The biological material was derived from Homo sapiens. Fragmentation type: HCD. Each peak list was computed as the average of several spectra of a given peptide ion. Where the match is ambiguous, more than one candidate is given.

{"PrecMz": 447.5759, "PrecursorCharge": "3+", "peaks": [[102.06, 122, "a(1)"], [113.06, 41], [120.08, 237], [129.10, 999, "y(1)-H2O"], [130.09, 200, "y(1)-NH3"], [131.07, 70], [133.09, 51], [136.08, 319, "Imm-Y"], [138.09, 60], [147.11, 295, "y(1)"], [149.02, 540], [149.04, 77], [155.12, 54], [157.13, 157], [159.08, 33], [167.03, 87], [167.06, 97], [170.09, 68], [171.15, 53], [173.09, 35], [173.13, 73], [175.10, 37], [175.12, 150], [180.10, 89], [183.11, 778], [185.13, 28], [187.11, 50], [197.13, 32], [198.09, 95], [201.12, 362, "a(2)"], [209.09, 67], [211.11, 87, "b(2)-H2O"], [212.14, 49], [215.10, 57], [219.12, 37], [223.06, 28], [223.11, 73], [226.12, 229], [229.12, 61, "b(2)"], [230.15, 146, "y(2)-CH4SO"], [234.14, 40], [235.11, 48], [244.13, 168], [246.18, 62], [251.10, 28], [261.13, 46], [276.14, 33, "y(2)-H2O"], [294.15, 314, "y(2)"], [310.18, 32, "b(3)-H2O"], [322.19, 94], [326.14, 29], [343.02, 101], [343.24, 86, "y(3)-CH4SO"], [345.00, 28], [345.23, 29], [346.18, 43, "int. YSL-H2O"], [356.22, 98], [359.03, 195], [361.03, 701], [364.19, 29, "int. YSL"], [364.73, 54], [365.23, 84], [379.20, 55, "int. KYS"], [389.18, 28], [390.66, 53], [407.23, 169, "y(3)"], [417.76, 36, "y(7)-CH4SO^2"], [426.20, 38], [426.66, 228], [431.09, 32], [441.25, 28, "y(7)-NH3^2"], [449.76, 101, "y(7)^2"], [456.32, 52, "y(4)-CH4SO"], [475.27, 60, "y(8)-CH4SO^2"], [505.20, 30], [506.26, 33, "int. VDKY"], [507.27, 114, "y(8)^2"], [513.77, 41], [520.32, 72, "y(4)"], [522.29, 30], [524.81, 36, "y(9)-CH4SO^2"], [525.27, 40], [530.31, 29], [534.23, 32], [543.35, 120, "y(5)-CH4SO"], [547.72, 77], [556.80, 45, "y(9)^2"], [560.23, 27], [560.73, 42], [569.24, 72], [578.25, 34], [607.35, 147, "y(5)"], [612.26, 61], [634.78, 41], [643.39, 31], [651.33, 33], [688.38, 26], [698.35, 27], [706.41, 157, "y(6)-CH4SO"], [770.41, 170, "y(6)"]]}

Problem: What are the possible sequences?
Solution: EVVDKYSLIM(ox)K - 0.99

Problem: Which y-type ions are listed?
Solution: y1, y2, y3, y4, y5, y6, y7, y8 and y9.

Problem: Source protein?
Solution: Desmocollin-3 (DSC3, Q14574), residues 314 to 324.

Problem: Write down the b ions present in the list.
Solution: b2.

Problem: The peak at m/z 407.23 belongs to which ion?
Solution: What appears at m/z 407.23 is y(3), namely the last 3 residues (IMK), charge 1+.